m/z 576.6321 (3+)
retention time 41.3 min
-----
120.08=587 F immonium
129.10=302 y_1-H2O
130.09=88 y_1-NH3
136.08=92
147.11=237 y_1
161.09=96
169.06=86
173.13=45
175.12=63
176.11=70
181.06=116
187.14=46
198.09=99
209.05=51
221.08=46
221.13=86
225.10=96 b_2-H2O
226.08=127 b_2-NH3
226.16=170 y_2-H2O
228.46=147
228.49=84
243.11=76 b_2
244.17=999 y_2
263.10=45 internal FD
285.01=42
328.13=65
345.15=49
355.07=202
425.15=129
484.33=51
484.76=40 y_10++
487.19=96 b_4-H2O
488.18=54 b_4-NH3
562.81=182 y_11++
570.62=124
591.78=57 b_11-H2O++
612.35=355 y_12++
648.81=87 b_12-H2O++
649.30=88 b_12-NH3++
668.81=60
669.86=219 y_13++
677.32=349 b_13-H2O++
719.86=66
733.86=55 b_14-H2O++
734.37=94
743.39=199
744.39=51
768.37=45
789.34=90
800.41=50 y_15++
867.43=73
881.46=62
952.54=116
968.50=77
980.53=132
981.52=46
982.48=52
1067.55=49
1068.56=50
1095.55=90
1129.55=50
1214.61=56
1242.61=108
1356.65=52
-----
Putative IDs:
* QNFDVRPQSGANGLPK, very high
Formula: C74H118N24O24
Calculated mass: 1726.8751 Da
Error: -0.4 ppm
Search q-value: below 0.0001
Source protein: Sarcoplasmic/endoplasmic reticulum calcium ATPase regulator ARLN (ARLN, Q8WVX3)
Order taken from the database: P7-L14

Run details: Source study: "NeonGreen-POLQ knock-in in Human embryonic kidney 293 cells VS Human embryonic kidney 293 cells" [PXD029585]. Species sampled: Homo sapiens. The sample: strain: HEK-293T; material: nuclear extract; extract: mNeonGreen-Trap immunoprecipitation. Proteins were proteolysed with trypsin. Instrument: Orbitrap Exploris 480 (fragmentation by HCD).